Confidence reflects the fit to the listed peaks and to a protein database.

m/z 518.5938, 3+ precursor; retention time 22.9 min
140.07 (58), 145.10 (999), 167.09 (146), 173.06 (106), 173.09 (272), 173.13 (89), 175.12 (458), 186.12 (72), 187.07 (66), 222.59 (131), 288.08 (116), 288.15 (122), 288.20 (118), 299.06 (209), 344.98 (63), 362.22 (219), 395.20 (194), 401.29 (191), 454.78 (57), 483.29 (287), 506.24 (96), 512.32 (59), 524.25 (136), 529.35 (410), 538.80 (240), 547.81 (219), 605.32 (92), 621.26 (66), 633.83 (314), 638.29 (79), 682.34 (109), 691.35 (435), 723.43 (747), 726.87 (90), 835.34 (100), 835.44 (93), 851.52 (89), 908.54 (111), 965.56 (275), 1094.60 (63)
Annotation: 145.10 is a2 | 173.06 is int DG | 173.09 is b2 | 175.12 is y1 | 186.12 is int GK | 187.07 is int AD | 288.08 is int DGD | 288.20 is y2 | 362.22 is y5^2 | 401.29 is y3 | 454.78 is y7^2 | 483.29 is y8^2 | 512.32 is y4-17 | 529.35 is y4 | 538.80 is y9-18^2 | 547.81 is y9^2 | 605.32 is y10^2 | 633.83 is y11^2 | 682.34 is y12-18^2 | 691.35 is y12^2 | 723.43 is y5 | 726.87 is y13^2 | 851.52 is y6 | 908.54 is y7 | 965.56 is y8
Possible sequences:
1. TADGDEGGKH[Carbamidomethyl]QLIR	0.90
Monoisotopic mass: 1552.7594 Da
Precursor mass error: +0.1 ppm
Explained intensity: 79%
Cleavages seen: 13 of 13
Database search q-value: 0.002
Protein: 23 kDa subunit of oxygen evolving system of photosystem II (KK1_005944, A0A151U238)
Protein's organism: Cajanus cajan
Observed mass: 1552.760 Da
Residues whose order the peaks leave open: none

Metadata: Organism: Cajanus cajan. Sample details: material: leaf. Cleavage enzyme: trypsin. Analysis was carried out on Q Exactive HF.